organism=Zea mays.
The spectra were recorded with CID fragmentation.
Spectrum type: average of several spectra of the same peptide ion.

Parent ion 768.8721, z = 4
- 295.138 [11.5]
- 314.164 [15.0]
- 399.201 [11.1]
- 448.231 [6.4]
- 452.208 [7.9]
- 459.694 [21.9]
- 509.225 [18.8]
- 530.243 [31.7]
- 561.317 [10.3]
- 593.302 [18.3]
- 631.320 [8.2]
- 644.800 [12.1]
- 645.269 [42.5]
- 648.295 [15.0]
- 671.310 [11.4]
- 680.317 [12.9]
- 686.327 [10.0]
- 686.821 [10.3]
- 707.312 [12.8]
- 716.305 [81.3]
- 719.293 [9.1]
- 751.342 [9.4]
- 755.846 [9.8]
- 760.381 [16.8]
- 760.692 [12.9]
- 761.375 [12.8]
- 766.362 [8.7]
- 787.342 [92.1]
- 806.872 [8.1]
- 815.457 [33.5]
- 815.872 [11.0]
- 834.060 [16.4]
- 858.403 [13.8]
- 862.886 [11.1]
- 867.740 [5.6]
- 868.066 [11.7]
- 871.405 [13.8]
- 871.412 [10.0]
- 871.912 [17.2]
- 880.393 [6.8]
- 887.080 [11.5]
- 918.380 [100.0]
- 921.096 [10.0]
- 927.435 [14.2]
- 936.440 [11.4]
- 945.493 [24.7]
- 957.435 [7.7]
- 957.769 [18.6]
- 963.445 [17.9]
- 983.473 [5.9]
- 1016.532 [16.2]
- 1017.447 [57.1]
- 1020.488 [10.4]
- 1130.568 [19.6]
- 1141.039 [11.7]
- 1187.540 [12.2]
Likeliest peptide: AIETGTGYGAWLHGEAVATGIVMAADMSHR
Certainty: 0.99
Other contenders: none close
Theoretical neutral mass: 3071.4593 Da; Backbone bonds with an ion: 17 of 29; Order taken from the database: A1-I2, T4-G5, G7-Y8, G9-W11, L12-H13, G14-V17, G20-I21, S28-R30
Assigned peaks:
- 295.138 [11.5] <unassigned>
- 314.164 [15.0] <b3>
- 399.201 [11.1] <y3>
- 448.231 [6.4] <unassigned>
- 452.208 [7.9] <unassigned>
- 459.694 [21.9] <y8(2+)>
- 509.225 [18.8] <y9(2+)>
- 530.243 [31.7] <y4>
- 561.317 [10.3] <unassigned>
- 593.302 [18.3] <unassigned>
- 631.320 [8.2] <unassigned>
- 644.800 [12.1] <y12(2+)>
- 645.269 [42.5] <y5>
- 648.295 [15.0] <unassigned>
- 671.310 [11.4] <y13-18(2+)>
- 680.317 [12.9] <y13(2+)>
- 686.327 [10.0] <unassigned>
- 686.821 [10.3] <unassigned>
- 707.312 [12.8] <unassigned>
- 716.305 [81.3] <y6>
- 719.293 [9.1] <unassigned>
- 751.342 [9.4] <unassigned>
- 755.846 [9.8] <unassigned>
- 760.381 [16.8] <unassigned>
- 760.692 [12.9] <y22(3+)>
- 761.375 [12.8] <unassigned>
- 766.362 [8.7] <unassigned>
- 787.342 [92.1] <y7>
- 806.872 [8.1] <unassigned>
- 815.457 [33.5] <unassigned>
- 815.872 [11.0] <unassigned>
- 834.060 [16.4] <y24(3+)>
- 858.403 [13.8] <y17(2+)>
- 862.886 [11.1] <unassigned>
- 867.740 [5.6] <y25(3+)>
- 868.066 [11.7] <y25(3+) 13C>
- 871.405 [13.8] <unassigned>
- 871.412 [10.0] <unassigned>
- 871.912 [17.2] <unassigned>
- 880.393 [6.8] <unassigned>
- 887.080 [11.5] <unassigned>
- 918.380 [100.0] <y8>
- 921.096 [10.0] <unassigned>
- 927.435 [14.2] <unassigned>
- 936.440 [11.4] <unassigned>
- 945.493 [24.7] <unassigned>
- 957.435 [7.7] <unassigned>
- 957.769 [18.6] <unassigned>
- 963.445 [17.9] <y28(3+)>
- 983.473 [5.9] <y19(2+)>
- 1016.532 [16.2] <unassigned>
- 1017.447 [57.1] <y9>
- 1020.488 [10.4] <unassigned>
- 1130.568 [19.6] <unassigned>
- 1141.039 [11.7] <unassigned>
- 1187.540 [12.2] <y11>